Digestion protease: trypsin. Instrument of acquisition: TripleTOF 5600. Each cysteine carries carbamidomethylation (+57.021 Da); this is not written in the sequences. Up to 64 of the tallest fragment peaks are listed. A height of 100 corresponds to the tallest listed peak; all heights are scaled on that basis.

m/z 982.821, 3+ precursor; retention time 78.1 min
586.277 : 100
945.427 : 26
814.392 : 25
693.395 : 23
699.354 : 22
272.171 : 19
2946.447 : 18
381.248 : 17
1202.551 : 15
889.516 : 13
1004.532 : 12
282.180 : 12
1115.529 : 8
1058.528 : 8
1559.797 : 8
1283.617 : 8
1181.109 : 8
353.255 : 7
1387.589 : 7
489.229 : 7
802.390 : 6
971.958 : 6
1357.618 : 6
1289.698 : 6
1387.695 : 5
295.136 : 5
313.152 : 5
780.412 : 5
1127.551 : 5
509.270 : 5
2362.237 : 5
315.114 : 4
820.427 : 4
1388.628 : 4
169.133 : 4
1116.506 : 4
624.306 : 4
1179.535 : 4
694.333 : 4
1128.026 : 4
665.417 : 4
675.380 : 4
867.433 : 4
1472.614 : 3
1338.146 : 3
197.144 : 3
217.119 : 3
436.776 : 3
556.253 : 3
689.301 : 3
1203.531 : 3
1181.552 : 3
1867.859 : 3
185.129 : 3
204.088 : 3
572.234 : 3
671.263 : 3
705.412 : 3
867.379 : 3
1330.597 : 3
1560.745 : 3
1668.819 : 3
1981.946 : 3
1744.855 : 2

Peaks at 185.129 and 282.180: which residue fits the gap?
Gap 97.051: proline (P), residue mass 97.053.

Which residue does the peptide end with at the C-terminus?
The residue is arginine (R).

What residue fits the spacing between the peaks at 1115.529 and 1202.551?
The peaks are 87.022 apart, matching serine (S) with residue mass 87.032.

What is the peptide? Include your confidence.
#1 ALPVPSQPVDPSTGNVGQSGLMDLPGCPR | 0.99

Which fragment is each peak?
- 272.17: y(2)
- 489.23: y(4)
- 586.28: y(5)
- 699.35: y(6)
- 814.39: y(7)
- 945.43: y(8)
- 1058.53: y(9)
- 1115.53: y(10)
- 1202.55: y(11)
- 694.33: y(13)^2+
- 971.96: y(19)^2+
- 1127.55: y(22)^2+
- 1283.62: y(25)^2+
- 185.13: b(2)
- 282.18: b(3)
- 381.25: b(4)
- 693.40: b(7)
- 889.52: b(9)
- 1004.53: b(10)
- 1289.70: b(13)
- 1559.80: b(16)
- 1744.86: b(18)
- 675.38: b(7)-H2O
- 353.26: a(4)
- 2946.45: precursor
- 313.15: int PSQ
- 315.11: int PGC
- 509.27: int PVPSQ

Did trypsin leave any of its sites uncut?
Zero missed sites.